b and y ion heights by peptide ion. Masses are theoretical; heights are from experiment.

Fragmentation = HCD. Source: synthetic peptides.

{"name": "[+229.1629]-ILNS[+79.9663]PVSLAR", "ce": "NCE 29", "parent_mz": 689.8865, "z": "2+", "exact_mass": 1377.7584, "msms": [[175.119, 19, "y1"], [246.156, 5, "y2"], [343.254, 25, "b1"], [359.240, 8, "y3"], [446.272, 17, "y4"], [456.338, 13, "b2"], [570.381, 7, "b3"], [642.393, 100, "y6"], [737.380, 3, "b4"], [923.435, 2, "y8"], [933.501, 5, "b6"], [1036.519, 4, "y9"], [1204.654, 3, "b9"]]}

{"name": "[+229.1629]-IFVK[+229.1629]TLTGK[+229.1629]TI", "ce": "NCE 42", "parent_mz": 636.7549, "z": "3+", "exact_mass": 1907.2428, "msms": [[343.254, 100, "b1"], [473.828, 24, "b4 2+"], [490.323, 60, "b2"], [580.894, 20, "b6 2+"], [589.391, 32, "b3"], [590.407, 16, "y3"], [631.418, 12, "b7 2+"], [647.429, 36, "y4"], [659.929, 8, "b8 2+"], [660.437, 16, "y8 2+"], [709.971, 12, "y9 2+"], [748.477, 40, "y5"], [783.505, 36, "y10 2+"], [861.561, 20, "y6"], [962.608, 24, "y7"], [1261.828, 4, "b7"]]}

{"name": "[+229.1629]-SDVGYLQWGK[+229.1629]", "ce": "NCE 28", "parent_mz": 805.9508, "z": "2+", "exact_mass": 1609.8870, "msms": [[317.202, 17, "b1"], [376.276, 26, "y1"], [432.229, 100, "b2"], [433.297, 58, "y2"], [531.298, 39, "b3"], [588.319, 16, "b4"], [619.377, 53, "y3"], [747.435, 29, "y4"], [751.382, 38, "b5"], [860.519, 31, "y5"], [864.466, 37, "b6"], [992.525, 40, "b7"], [1023.582, 11, "y6"], [1080.604, 39, "y7"], [1178.604, 20, "b8"], [1179.672, 49, "y8"], [1294.699, 8, "y9"]]}

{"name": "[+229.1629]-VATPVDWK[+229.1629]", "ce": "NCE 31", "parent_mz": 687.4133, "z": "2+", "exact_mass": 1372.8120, "msms": [[329.239, 33, "b1"], [376.276, 12, "y1"], [400.276, 30, "b2"], [437.255, 1, "y5 2+"], [487.779, 1, "y6 2+"], [501.323, 57, "b3"], [562.355, 100, "y2"], [677.382, 11, "y3"], [697.445, 7, "b5"], [776.450, 3, "y4"], [812.472, 75, "b6"], [873.503, 57, "y5"], [974.551, 19, "y6"], [998.551, 5, "b7"], [1045.588, 32, "y7"]]}

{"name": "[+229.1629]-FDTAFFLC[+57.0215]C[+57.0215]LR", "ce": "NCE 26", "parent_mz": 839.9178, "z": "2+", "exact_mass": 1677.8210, "msms": [[175.119, 30, "y1"], [288.203, 5, "y2"], [377.239, 27, "b1"], [448.234, 5, "y3"], [492.266, 100, "b2"], [593.313, 15, "b3"], [608.264, 10, "y4"], [664.350, 20, "b4"], [721.348, 8, "y5"], [811.419, 33, "b5"], [868.417, 13, "y6"], [958.487, 27, "b6"], [1015.485, 19, "y7"], [1071.571, 24, "b7"], [1086.522, 13, "y8"], [1187.570, 82, "y9"], [1231.602, 11, "b8"], [1302.597, 32, "y10"], [1391.633, 6, "b9"]]}

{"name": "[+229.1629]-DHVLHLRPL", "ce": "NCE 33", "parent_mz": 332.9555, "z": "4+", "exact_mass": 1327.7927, "msms": [[132.102, 1, "y1"], [229.155, 49, "y2"], [241.632, 29, "b2 2+"], [277.827, 4, "b5 3+"], [291.166, 12, "b3 2+"], [318.203, 43, "y5 2+"], [328.875, 4, "y8 3+"], [345.197, 86, "b1"], [347.708, 3, "b4 2+"], [367.556, 2, "b7 3+"], [374.745, 8, "y6 2+"], [385.256, 68, "y3"], [416.237, 5, "b5 2+"], [482.256, 100, "b2"], [492.809, 2, "y8 2+"], [498.340, 85, "y4"], [581.324, 35, "b3"], [635.399, 25, "y5"], [694.409, 22, "b4"], [748.483, 6, "y6"]]}

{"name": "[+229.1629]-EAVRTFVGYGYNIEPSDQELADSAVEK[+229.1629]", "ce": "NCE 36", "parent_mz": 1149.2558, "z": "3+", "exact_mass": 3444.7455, "msms": [[359.213, 13, "b1"], [376.276, 57, "y1"], [505.318, 43, "y2"], [604.387, 36, "y3"], [626.848, 5, "b9 2+"], [655.359, 8, "b10 2+"], [675.424, 24, "y4"], [736.890, 21, "b11 2+"], [762.456, 67, "y5"], [793.912, 100, "b12 2+"], [809.412, 10, "y13 2+"], [850.454, 38, "b13 2+"], [877.483, 49, "y6"], [914.975, 78, "b14 2+"], [948.520, 67, "y7"], [987.497, 11, "y16 2+"], [1032.604, 8, "b7"], [1061.604, 36, "y8"], [1064.531, 21, "b17 2+"], [1128.560, 14, "b18 2+"], [1190.647, 16, "y9"], [1193.082, 8, "b19 2+"], [1252.689, 6, "b9"], [1309.710, 8, "b10"], [1318.705, 14, "y10"], [1342.656, 6, "b22 2+"], [1586.816, 13, "b12"], [1617.817, 22, "y13"], [1828.943, 13, "b14"]]}

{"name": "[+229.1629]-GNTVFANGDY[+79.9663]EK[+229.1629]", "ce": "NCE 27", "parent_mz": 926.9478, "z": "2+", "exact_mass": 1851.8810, "msms": [[287.192, 16, "b1"], [376.276, 68, "y1"], [401.235, 24, "b2"], [502.282, 43, "b3"], [505.318, 8, "y2"], [601.351, 100, "b4"], [748.348, 49, "y3"], [819.456, 39, "b6"], [863.375, 8, "y4"], [920.396, 51, "y5"], [933.499, 37, "b7"], [990.521, 7, "b8"], [1034.439, 31, "y6"], [1252.545, 45, "y8"], [1351.613, 10, "y9"], [1452.661, 7, "y10"], [1477.620, 9, "b11"]]}

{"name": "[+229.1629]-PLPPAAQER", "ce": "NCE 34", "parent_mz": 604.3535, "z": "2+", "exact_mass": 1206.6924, "msms": [[175.119, 36, "y1"], [327.223, 3, "b1"], [384.704, 3, "y7 2+"], [440.307, 78, "b2"], [503.257, 2, "y4"], [537.360, 2, "b3"], [671.347, 10, "y6"], [705.450, 15, "b5"], [768.400, 100, "y7"], [776.487, 17, "b6"], [881.484, 11, "y8"], [904.545, 8, "b7"], [1033.588, 19, "b8"]]}

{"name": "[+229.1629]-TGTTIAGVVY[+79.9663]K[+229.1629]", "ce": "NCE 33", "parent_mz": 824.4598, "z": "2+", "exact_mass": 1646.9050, "msms": [[331.218, 61, "b1"], [376.276, 70, "y1"], [388.239, 30, "b2"], [489.287, 51, "b3"], [590.335, 76, "b4"], [619.305, 63, "y2"], [703.419, 100, "b5"], [718.374, 72, "y3"], [774.456, 85, "b6"], [817.442, 26, "y4"], [831.477, 45, "b7"], [874.464, 89, "y5"], [930.546, 46, "b8"], [945.501, 84, "y6"], [1029.614, 26, "b9"], [1058.585, 25, "y7"], [1159.633, 16, "y8"], [1260.680, 6, "y9"], [1272.644, 10, "b10"], [1317.702, 17, "y10"]]}

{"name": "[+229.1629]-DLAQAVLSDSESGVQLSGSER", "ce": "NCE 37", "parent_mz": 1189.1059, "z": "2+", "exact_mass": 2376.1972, "msms": [[175.119, 28, "y1"], [304.162, 4, "y2"], [345.197, 93, "b1"], [391.194, 3, "y3"], [448.215, 10, "y4"], [458.281, 61, "b2"], [529.318, 67, "b3"], [535.247, 14, "y5"], [648.331, 11, "y6"], [657.377, 90, "b4"], [728.414, 100, "b5"], [776.390, 11, "y7"], [827.482, 62, "b6"], [875.458, 3, "y8"], [932.480, 8, "y9"], [940.567, 28, "b7"], [1019.512, 25, "y10"], [1027.599, 5, "b8"], [1142.625, 17, "b9"], [1148.554, 4, "y11"], [1229.657, 3, "b10"], [1235.586, 43, "y12"], [1350.613, 6, "y13"], [1358.700, 3, "b11"], [1437.645, 18, "y14"], [1550.729, 15, "y15"], [1649.798, 7, "y16"], [1720.835, 7, "y17"]]}

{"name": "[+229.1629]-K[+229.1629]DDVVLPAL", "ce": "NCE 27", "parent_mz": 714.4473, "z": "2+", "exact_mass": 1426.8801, "msms": [[203.139, 1, "y2"], [300.192, 47, "y3"], [413.276, 7, "y4"], [458.779, 4, "b4 2+"], [508.313, 21, "b5 2+"], [564.855, 100, "b6 2+"], [613.381, 9, "b7 2+"], [648.900, 22, "b8 2+"], [702.455, 1, "b2"], [817.482, 2, "b3"], [916.550, 2, "b4"], [1015.619, 7, "b5"], [1128.703, 26, "b6"]]}

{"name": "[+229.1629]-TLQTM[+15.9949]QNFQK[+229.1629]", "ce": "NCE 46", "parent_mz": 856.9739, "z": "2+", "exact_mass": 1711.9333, "msms": [[331.218, 100, "b1"], [376.276, 40, "y1"], [444.302, 61, "b2"], [504.334, 22, "y2"], [572.361, 46, "b3"], [651.403, 14, "y3"], [673.408, 21, "b4"], [765.446, 10, "y4"], [893.504, 4, "y5"]]}